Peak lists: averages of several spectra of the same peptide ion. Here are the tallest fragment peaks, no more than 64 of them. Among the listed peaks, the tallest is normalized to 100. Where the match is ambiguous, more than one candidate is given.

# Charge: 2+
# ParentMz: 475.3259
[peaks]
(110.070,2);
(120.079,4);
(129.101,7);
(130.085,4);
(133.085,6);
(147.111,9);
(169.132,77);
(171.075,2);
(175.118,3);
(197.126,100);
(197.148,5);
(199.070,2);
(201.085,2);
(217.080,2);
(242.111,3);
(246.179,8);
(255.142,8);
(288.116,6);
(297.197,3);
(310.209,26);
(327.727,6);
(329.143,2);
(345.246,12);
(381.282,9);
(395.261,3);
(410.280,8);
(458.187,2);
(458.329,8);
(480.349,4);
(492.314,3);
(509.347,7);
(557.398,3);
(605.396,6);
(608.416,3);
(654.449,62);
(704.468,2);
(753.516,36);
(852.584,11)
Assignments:
147.111 → y1
246.179 → y2
345.246 → y3
458.329 → y4
557.398 → y5
654.449 → y6
327.727 → y6++
753.516 → y7
852.584 → y8
197.126 → b2
492.314 → b5
605.396 → b6
704.468 → b7
129.101 → y1-H2O
130.085 → y1-NH3
169.132 → a2
310.209 → int(PVI)
395.261 → int(VVPV)
Assignment: PVVPVIVVK
Probability: 0.99
Modified residues: none; Formula: C47H84N10O10; Residues the ladder does not order: none

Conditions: The sample is from Escherichia coli. The peptide ions were fragmented by HCD.